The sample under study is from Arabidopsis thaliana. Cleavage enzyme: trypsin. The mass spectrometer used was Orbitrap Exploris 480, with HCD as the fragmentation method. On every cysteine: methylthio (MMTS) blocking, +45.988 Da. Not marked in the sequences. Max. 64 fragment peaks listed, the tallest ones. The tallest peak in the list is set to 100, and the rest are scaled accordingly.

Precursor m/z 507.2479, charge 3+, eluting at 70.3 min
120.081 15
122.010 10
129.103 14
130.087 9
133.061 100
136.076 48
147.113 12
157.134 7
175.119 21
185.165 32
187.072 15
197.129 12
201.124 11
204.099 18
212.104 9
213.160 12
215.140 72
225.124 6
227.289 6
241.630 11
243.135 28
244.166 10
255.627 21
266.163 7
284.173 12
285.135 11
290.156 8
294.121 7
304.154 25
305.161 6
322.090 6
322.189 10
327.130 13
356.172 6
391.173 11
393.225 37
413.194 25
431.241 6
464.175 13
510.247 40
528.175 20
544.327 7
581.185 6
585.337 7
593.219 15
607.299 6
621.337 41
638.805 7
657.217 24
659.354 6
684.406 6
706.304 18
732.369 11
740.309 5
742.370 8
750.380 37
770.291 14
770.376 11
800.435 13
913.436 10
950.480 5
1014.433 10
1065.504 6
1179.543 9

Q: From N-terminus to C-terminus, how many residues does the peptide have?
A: It has 13 residues.

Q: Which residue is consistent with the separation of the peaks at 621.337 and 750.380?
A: The difference is 129.043, which corresponds to glutamate (E), residue mass 129.043.

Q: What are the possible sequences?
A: FHAGPPYEDIAFR
Estimated confidence: 0.99
Also possible: none

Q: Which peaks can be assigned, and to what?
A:
120.081 → immonium F
136.076 → immonium Y
175.119 → y1
255.627 → b5^2
285.135 → b2
304.154 → b6^2
305.161 → y2-17
322.189 → y2
356.172 → b3
393.225 → y3
413.194 → b4
510.247 → b5
607.299 → b6
621.337 → y5
732.369 → y6-18
750.380 → y6
913.436 → y7
1014.433 → b9

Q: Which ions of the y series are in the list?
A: y1, y2, y3, y5, y6 and y7.

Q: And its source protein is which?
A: Splicing factor Cactin (CTN, F4I2J8), residues 668 to 680; it is shared, with other genes numbering 2.

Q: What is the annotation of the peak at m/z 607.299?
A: What appears at m/z 607.299 is b6, namely the first 6 residues (FHAGPP), charge 1+.